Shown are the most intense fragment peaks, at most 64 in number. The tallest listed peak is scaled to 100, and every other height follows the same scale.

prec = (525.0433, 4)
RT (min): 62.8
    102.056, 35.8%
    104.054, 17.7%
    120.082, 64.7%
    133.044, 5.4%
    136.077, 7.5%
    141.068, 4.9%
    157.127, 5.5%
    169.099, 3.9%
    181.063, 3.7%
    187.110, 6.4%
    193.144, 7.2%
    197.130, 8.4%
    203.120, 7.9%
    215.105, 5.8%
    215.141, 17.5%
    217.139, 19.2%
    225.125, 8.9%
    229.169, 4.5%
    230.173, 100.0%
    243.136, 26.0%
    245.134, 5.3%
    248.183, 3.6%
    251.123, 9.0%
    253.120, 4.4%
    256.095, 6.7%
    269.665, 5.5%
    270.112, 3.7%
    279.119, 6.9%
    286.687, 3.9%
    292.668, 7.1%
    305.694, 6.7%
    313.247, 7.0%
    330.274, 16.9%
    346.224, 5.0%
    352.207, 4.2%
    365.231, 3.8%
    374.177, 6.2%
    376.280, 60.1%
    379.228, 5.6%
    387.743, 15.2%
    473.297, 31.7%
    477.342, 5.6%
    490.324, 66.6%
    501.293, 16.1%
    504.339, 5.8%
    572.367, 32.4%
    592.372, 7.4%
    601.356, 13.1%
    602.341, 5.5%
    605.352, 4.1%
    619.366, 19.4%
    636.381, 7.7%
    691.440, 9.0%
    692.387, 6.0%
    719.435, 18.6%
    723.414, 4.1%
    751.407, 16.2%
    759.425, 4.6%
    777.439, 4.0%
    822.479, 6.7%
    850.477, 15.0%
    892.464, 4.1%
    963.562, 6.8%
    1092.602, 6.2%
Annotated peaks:
* 376.28 = y1
* 490.32 = y2
* 619.37 = y3
* 777.44 = y5
* 892.46 = y6
* 215.11 = b2
* 572.37 = b3
* 286.69 = b3^2+
* 719.44 = b4
* 850.48 = b5
* 963.56 = b6
* 1092.60 = b7
* 473.30 = y2-17
* 601.36 = y3-18
* 602.34 = y3-17
* 759.43 = y5-18
* 187.11 = a2
* 691.44 = a4
* 822.48 = a5
* 215.14 = int IE-28
* 217.14 = int MI-28
* 225.13 = int IE-18
* 243.14 = int IE
* 245.13 = int MI
* 251.12 = int FM-28
* 279.12 = int FM
* 374.18 = int MIE
* 636.38 = int K[TMT6plex]FM
* 751.41 = int DK[TMT6plex]FM
* 102.06 = imm. E
* 104.05 = imm. M
* 120.08 = imm. F
* 230.17 = whole tag
Sequences that fit:
1. VDK[TMT6plex]FMIELDGTENK[TMT6plex] [99%]
Precursor mass error: +10.1 ppm
Bonds covered: 11 of 13
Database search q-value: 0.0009
Source protein: Beta-enolase (Eno3, P21550)
Location: 90-103
Observed mass: 2096.144 Da

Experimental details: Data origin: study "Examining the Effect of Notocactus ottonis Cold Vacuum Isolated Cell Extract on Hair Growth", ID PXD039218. The sample: organism: Mus musculus; material: skin; treatment: vehicle (propylene glycol, ethanol, water); time: 1 week; fraction: 4. Proteins were proteolysed with trypsin. The measurements used Q Exactive as the mass spectrometer and HCD for fragmentation.